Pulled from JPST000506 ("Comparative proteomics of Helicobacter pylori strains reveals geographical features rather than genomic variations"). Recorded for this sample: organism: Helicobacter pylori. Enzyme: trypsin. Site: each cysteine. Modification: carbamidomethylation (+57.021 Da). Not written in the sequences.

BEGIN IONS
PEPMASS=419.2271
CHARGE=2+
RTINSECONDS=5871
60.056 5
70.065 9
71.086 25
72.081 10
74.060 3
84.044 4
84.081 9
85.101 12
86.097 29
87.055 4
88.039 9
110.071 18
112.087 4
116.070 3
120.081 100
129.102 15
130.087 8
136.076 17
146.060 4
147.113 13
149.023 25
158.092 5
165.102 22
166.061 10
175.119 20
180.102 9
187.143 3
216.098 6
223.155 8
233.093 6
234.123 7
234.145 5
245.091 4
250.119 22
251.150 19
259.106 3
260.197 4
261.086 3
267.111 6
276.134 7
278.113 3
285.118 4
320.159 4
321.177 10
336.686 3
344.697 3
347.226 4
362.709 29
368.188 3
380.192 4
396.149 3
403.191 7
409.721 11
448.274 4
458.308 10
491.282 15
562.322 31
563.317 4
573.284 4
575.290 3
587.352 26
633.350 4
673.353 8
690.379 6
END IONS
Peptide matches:
1. FQNTSLK	99%
PTMs: none
Theoretical neutral mass: 836.4392 Da
Error: +0.5 ppm
Explained intensity: 37%
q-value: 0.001
Peak identities:
ion	m/z
immonium T	74.060
immonium Q-NH3	84.044
immonium K-NH3	84.081
immonium L/I	86.097
immonium N	87.055
immonium F	120.081
y1-H2O	129.102
y1-NH3	130.087
y1	147.113
b2-NH3	259.106
y2	260.197
b2	276.134
y6-H2O^2	336.686
y3	347.226
y4	448.274
y5	562.322
y6-NH3	673.353
y6	690.379